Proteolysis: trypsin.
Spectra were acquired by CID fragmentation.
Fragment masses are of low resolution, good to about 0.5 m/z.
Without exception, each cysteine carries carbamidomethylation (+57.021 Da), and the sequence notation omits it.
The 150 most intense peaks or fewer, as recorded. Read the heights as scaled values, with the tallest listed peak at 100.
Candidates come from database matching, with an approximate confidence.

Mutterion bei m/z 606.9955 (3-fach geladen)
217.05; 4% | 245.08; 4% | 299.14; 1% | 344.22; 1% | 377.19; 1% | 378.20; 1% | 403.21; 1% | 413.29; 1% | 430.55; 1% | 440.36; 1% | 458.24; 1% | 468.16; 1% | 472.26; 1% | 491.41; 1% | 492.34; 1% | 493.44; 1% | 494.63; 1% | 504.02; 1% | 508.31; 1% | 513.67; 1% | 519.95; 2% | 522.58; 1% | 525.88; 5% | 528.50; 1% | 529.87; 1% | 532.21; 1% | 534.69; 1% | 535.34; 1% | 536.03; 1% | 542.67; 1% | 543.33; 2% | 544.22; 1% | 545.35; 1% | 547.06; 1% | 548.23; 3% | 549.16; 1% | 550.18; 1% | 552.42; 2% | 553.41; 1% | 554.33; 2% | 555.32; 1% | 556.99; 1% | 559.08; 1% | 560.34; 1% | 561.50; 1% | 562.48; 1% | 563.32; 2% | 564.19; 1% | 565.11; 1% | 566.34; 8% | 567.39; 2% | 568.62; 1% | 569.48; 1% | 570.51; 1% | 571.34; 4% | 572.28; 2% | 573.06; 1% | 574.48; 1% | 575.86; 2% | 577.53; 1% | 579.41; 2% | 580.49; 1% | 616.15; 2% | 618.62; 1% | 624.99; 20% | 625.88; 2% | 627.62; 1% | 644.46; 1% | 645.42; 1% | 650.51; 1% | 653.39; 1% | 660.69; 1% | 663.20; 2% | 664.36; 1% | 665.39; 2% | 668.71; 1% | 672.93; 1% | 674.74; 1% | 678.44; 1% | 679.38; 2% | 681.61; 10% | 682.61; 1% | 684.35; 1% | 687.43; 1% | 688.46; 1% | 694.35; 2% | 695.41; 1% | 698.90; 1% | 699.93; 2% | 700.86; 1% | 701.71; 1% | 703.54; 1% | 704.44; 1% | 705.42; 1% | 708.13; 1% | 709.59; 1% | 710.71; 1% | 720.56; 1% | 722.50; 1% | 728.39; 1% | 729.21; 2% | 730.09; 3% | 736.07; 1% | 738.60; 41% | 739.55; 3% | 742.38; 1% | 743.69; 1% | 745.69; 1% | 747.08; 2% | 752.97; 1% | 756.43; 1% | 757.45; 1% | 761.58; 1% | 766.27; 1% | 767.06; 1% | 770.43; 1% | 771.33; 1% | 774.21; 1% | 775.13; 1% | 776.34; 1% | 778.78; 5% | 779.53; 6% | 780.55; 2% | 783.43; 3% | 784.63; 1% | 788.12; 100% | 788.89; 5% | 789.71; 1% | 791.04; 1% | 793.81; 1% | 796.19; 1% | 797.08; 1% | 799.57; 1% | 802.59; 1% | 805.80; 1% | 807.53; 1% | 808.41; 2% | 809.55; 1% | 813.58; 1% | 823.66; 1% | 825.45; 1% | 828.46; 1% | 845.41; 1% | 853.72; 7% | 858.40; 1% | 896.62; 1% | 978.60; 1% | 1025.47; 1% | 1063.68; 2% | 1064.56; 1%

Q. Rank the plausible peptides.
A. LMVNLGKGPETLYAGQK
Confidence: 0.99
Other contenders: nothing close

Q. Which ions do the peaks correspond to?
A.
y15++ 788.12
y14++ 738.60
y12++ 624.99
y13++ 681.61
y5 566.34
y16++ 853.72
y15+++ 525.88
b2 245.08
b5 571.34
a2 217.05
y5-H2O 548.23
y10 1063.68
y6 679.38
y5 isotope 567.39
b5 isotope 572.28
y10 isotope 1064.56
y5-H2O isotope 549.16